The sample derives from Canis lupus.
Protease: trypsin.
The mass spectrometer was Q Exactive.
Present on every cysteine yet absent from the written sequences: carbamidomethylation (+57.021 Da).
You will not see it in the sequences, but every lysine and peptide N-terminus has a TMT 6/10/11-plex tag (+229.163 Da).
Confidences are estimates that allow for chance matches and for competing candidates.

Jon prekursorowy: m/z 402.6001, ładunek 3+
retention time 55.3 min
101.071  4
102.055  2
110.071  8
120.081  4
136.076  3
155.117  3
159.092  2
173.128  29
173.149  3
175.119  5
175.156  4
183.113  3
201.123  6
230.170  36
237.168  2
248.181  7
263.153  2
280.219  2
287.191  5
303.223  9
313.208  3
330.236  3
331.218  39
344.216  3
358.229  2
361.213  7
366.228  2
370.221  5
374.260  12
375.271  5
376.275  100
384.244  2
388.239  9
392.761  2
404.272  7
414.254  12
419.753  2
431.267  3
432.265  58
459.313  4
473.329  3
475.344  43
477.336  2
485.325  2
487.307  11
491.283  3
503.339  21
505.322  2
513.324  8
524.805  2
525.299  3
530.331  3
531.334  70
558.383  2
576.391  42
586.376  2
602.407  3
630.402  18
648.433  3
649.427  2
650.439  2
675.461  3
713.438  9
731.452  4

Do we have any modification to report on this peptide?
Negative.

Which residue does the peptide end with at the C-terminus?
K, that is, lysine.

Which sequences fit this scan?
- TTVVTVK | 0.99

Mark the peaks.
173.128 [int. TV-CO], 183.113 [int. TV-H2O], 201.123 [int. TV], 230.170 [cleaved tag], 303.223 [a1], 331.218 [b1], 376.275 [y1], 404.272 [a2], 414.254 [b2-H2O], 432.265 [b2], 475.344 [y2], 503.339 [a3], 513.324 [b3-H2O], 531.334 [b3], 558.383 [y3-H2O], 576.391 [y3], 602.407 [a4], 630.402 [b4], 675.461 [y4], 713.438 [b5-H2O], 731.452 [b5]

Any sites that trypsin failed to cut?
No site was missed.

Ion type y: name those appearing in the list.
y1, y2, y3 and y4.

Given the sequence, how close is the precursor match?
Computed m/z 402.6005, giving -1.0 ppm error.

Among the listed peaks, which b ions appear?
b1, b2, b3, b4 and b5.